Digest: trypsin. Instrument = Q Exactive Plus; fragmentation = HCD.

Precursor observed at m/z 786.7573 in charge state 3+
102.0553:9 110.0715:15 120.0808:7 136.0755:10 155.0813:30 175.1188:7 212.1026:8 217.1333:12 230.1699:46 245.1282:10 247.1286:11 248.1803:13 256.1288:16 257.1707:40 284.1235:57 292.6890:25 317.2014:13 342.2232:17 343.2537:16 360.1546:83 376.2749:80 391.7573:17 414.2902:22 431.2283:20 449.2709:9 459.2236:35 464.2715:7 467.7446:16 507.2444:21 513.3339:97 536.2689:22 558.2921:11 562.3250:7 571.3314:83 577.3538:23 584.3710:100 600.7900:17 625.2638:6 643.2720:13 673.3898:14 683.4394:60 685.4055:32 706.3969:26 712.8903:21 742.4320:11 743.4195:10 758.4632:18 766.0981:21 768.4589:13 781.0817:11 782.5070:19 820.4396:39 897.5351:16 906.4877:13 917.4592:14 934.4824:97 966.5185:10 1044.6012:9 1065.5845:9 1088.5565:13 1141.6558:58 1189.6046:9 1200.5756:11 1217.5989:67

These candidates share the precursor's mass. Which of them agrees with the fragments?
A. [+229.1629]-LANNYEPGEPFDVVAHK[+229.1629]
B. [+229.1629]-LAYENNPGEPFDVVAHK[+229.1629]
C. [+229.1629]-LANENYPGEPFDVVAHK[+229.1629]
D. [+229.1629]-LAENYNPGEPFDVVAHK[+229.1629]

B. Count the b and y ions that match: 20 for A, 23 for B, 20 for C and 21 for D.

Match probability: 0.99
Interpreted peaks: 102.0553 [E immonium]; 110.0715 [H immonium]; 120.0808 [F immonium]; 136.0755 [Y immonium]; 155.0813 [internal PG]; 212.1026 [internal NP]; 217.1333 [internal PF-28]; 230.1699 [cleaved tag]; 245.1282 [internal PF]; 257.1707 [y2^2]; 284.1235 [internal PGE]; 292.6890 [y3^2]; 342.2232 [y4^2]; 343.2537 [b1]; 360.1546 [internal PFD]; 376.2749 [y1]; 391.7573 [y5^2]; 414.2902 [b2]; 449.2709 [y6^2]; 459.2236 [internal PFDV]; 513.3339 [y2]; 558.2921 [internal PFDVV]; 562.3250 [y8-18^2]; 571.3314 [y8^2]; 577.3538 [b3]; 584.3710 [y3]; 643.2720 [internal PGEPFD]; 683.4394 [y4]; 706.3969 [b4]; 712.8903 [y11^2]; 781.0817 [precursor-17^3]; 782.5070 [y5]; 820.4396 [b5]; 897.5351 [y6]; 906.4877 [a6]; 917.4592 [b6-17]; 934.4824 [b6]; 1044.6012 [y7]; 1088.5565 [b8]; 1141.6558 [y8]; 1189.6046 [a9]; 1200.5756 [b9-17]; 1217.5989 [b9]